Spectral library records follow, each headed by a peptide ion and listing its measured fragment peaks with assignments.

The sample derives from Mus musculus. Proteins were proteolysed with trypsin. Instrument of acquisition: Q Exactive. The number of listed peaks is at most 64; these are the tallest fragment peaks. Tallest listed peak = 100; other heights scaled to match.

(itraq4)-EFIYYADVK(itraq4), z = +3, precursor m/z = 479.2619
101.0710	3	?
110.0710	3	?
119.0490	4	?
120.0810	8	immonium F
136.0760	100	immonium Y
141.0650	3	?
145.1080	12	tag ion
145.1130	3	?
162.1350	3	?
166.0860	2	?
171.1210	3	?
175.1190	5	?
183.1120	3	?
186.0870	3	?
187.1080	4	?
200.1390	5	?
207.1130	5	?
213.0870	6	?
222.1120	6	?
228.1340	3	?
228.1820	3	?
230.1130	6	?
232.1400	7	?
240.1230	5	?
246.1570	5	a(1)
246.1920	3	?
265.1180	3	?
274.1520	14	b(1)
291.2140	73	y(1)
293.1130	2	?
299.1380	3	?
301.1980	5	?
341.1460	5	?
350.1340	2	int. YAD
379.2090	8	?
390.2830	52	y(2)
393.2250	2	a(2)
402.2100	8	?
404.2980	29	?
421.2200	37	b(2)
425.2130	4	?
438.2840	3	?
461.1070	7	?
461.2070	17	?
464.2970	5	?
476.2640	2	?
487.2990	4	y(3)-H2O
489.2420	2	?
492.2940	11	?
505.3100	25	y(3)
515.2940	16	?
517.3830	11	?
534.3050	54	b(3)
561.3150	15	?
576.3480	13	y(4)
579.3250	9	?
628.4220	4	?
629.3800	4	?
632.3390	6	?
669.3740	8	a(4)
697.3680	22	b(4)
739.4120	3	y(5)
846.3960	3	?
860.4330	2	b(5)
ID confidence: 99%

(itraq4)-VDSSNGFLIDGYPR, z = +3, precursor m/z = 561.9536
110.0710	11	?
120.0810	100	immonium F
136.0760	30	immonium Y
145.1090	23	tag ion
158.0920	17	y(1)-NH3
159.0920	15	?
175.1190	82	y(1)
185.0920	16	?
199.1080	8	?
199.1800	7	?
217.0820	9	?
255.1450	30	y(2)-NH3
256.1290	21	?
263.1390	12	?
264.1330	35	?
272.1720	12	y(2)
277.1180	7	?
282.1450	24	?
287.1340	7	?
291.2150	43	?
292.1290	10	?
300.1550	10	?
310.1390	11	?
327.1660	10	?
342.1660	12	?
352.6700	9	?
359.2050	10	b(2)
374.1660	12	?
390.2090	18	?
400.2670	11	?
401.2870	18	?
404.2990	9	?
411.2020	19	?
413.2030	22	?
435.2000	9	?
454.2790	24	?
458.2730	25	?
460.2520	9	?
470.2250	13	?
492.2570	72	y(4)
501.2410	7	?
515.2580	7	b(4)-H2O
519.2520	40	?
533.2700	7	b(4)
553.3470	24	?
607.2830	64	y(5)
630.2850	11	b(5)-NH3
645.3320	10	?
647.3130	11	b(5)
648.2950	64	?
678.3580	11	?
679.3600	18	?
704.3340	64	b(6)
720.3690	42	y(6)
721.3160	11	?
770.3770	15	?
778.4270	16	?
795.3630	39	?
823.4090	20	a(7)
833.4550	18	y(7)
849.4670	14	?
851.4040	23	b(7)
863.4630	8	?
977.5040	31	?
ID confidence: 99%

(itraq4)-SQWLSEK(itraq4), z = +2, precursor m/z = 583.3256
145.1080	32	tag ion
158.0930	9	?
159.0920	9	immonium W
175.1190	28	?
204.1460	11	a(1)
214.1300	4	?
216.0980	13	?
218.1620	5	?
228.1830	6	?
232.1410	23	b(1)
246.1570	5	?
259.1400	8	?
262.1510	28	?
272.1760	4	?
276.1670	4	?
277.1450	26	?
286.1400	5	?
287.1510	4	?
291.2150	72	y(1)
305.1400	32	?
332.2050	9	a(2)
342.1900	8	b(2)-H2O
346.1720	8	?
360.2000	37	b(2)
363.2000	7	?
389.1490	8	?
402.1780	9	?
402.2470	11	y(2)-H2O
418.2240	5	?
420.2580	29	y(2)
445.2400	4	?
460.1860	10	?
462.2680	9	?
489.2800	7	y(3)-H2O
502.2890	5	?
507.2900	100	y(3)
518.2850	31	a(3)
533.2520	33	?
546.2800	31	b(3)
559.2550	6	?
561.3370	8	?
574.3230	8	parent-H2O 2+
574.8160	9	parent-NH3 2+
602.3720	6	?
604.2890	30	?
620.3750	62	y(4)
631.3700	5	a(4)
632.3730	62	?
659.3660	14	b(4)
703.3580	21	?
728.3880	5	b(5)-H2O
747.4000	26	?
802.4270	4	?
806.4550	40	y(5)
860.4850	31	?
916.5010	5	y(6)-H2O
917.4880	12	y(6)-NH3
919.4280	4	?
934.5140	12	y(6)
1002.5060	4	?
1003.5320	11	?
1004.5210	6	?
1020.5150	88	?
1021.5360	98	?
ID confidence: 99%

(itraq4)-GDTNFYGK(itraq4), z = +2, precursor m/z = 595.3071
110.0710	9	?
120.0810	5	immonium F
136.0760	32	immonium Y
145.1080	24	tag ion
174.1350	15	a(1)
175.1190	10	?
202.1300	18	b(1)
216.0980	7	int. TN
228.1830	10	?
234.1240	5	?
245.1720	16	?
291.2140	52	y(1)
304.1560	4	?
317.1570	68	b(2)
326.6680	6	?
347.2340	4	?
348.2360	100	y(2)
363.1650	4	int. TNF
374.1790	8	?
378.2450	5	?
390.2100	11	a(3)
400.1950	13	b(3)-H2O
418.2050	20	b(3)
435.2690	4	?
488.2230	11	?
504.2530	10	a(4)
511.3000	86	y(3)
514.2360	11	b(4)-H2O
515.2180	5	b(4)-NH3
521.2840	6	?
522.3000	3	?
532.2480	79	b(4)
535.2140	4	?
563.2910	5	?
573.2960	4	?
577.7930	4	?
586.3020	15	parent-H2O 2+
586.7960	25	parent-NH3 2+
607.3070	11	?
629.3410	5	?
634.2930	3	?
647.3490	5	?
651.3220	36	a(5)
658.3680	45	y(4)
661.3060	5	b(5)-H2O
668.3560	4	?
679.3170	45	b(5)
718.3860	5	?
738.3580	4	?
755.3840	6	y(5)-NH3
770.3670	4	?
772.4120	25	y(5)
788.3840	5	?
797.3600	5	?
814.3860	9	a(6)
842.3810	11	b(6)
873.4590	33	y(6)
899.4020	6	b(7)
917.4130	6	?
988.4870	10	y(7)
1027.4940	8	?
1028.4830	13	?
1044.5060	4	?
1045.5070	66	?
ID confidence: 99%

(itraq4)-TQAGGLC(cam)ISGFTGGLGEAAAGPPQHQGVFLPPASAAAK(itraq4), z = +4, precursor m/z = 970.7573
110.0710	13	immonium H
120.0810	24	immonium F
133.0430	9	immonium C(cam)
136.0760	9	?
145.1090	16	tag ion
175.1190	12	?
227.1020	9	?
258.1080	6	int. GEA
266.1490	6	int. PPA
291.2140	48	y(1)
303.1780	8	?
304.1610	10	?
318.1560	11	?
323.1700	7	int. PPQ
341.1450	18	?
346.1510	11	?
362.2510	20	y(2)
374.2150	11	b(2)
380.2280	6	y(7) 2+
388.2690	9	?
404.2990	7	?
409.1640	13	?
416.2630	6	y(3)-NH3
428.7540	23	y(8) 2+
433.2890	15	y(3)
437.1590	7	?
445.2510	15	b(3)
477.2930	21	?
485.3210	7	?
487.3350	7	?
495.2560	7	int. PPASAA
499.2990	13	?
502.2750	10	b(4)
504.3260	8	y(4)
524.2450	7	?
550.3140	8	y(10)-NH3 2+
559.2950	29	b(5)
591.3580	17	y(5)
637.2380	9	?
644.3840	13	y(6)-H2O
662.3100	7	?
662.3920	7	y(6)
672.3800	38	b(6)
741.4000	21	?
742.4670	21	?
744.3780	6	?
759.4490	26	y(7)
804.4170	10	a(7)
816.4220	11	?
832.4100	38	b(7)
854.4900	11	?
856.5010	100	y(8)
887.4600	6	?
930.5180	12	y(17) 2+
945.4940	17	b(8)
948.4720	7	?
997.5120	12	?
1004.5050	9	?
1014.5130	8	b(9)-H2O
1032.5280	13	b(9)
1061.5590	8	a(10)
1071.5350	10	b(10)-H2O
1089.5480	17	b(10)
1116.6580	7	y(10)
ID confidence: 99%